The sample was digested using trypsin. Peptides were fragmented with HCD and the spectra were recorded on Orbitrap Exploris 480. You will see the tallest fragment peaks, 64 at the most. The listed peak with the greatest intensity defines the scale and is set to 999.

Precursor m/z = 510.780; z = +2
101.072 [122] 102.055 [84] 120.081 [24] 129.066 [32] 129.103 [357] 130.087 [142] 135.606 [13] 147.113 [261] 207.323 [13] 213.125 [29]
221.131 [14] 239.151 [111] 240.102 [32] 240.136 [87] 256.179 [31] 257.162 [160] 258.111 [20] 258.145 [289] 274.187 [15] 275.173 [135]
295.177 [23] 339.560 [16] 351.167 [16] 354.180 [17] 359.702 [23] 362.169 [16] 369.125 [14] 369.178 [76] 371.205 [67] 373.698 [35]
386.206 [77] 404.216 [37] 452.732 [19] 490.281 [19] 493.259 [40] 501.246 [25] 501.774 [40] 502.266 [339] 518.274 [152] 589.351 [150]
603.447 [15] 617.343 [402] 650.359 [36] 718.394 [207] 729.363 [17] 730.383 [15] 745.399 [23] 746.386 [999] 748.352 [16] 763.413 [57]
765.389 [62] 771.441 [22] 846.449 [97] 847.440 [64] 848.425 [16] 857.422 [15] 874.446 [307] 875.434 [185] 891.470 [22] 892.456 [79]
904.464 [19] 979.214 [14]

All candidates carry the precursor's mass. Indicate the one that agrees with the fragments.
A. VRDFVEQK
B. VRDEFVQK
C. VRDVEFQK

A

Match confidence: 99%
Annotation: 147.113 (y(1)); 275.173 (y(2)); 404.216 (y(3)); 650.359 (y(5)); 765.389 (y(6)); 256.179 (b(2)); 371.205 (b(3)); 518.274 (b(4)); 617.343 (b(5)); 746.386 (b(6)); 373.698 (b(6)++); 874.446 (b(7)); 129.103 (y(1)-H2O); 130.087 (y(1)-NH3); 257.162 (y(2)-H2O); 258.145 (y(2)-NH3); 386.206 (y(3)-H2O); 748.352 (y(6)-NH3); 904.464 (y(7)-NH3); 452.732 (y(7)-NH3++); 239.151 (b(2)-NH3); 354.180 (b(3)-NH3); 501.246 (b(4)-NH3); 729.363 (b(6)-NH3); 857.422 (b(7)-NH3); 490.281 (a(4)); 589.351 (a(5)); 718.394 (a(6)); 846.449 (a(7)); 501.774 (precursor-H2O++); 502.266 (precursor-NH3++); 258.111 (internal EQ); 101.072 (imm. Q); 102.055 (imm. E); 120.081 (imm. F)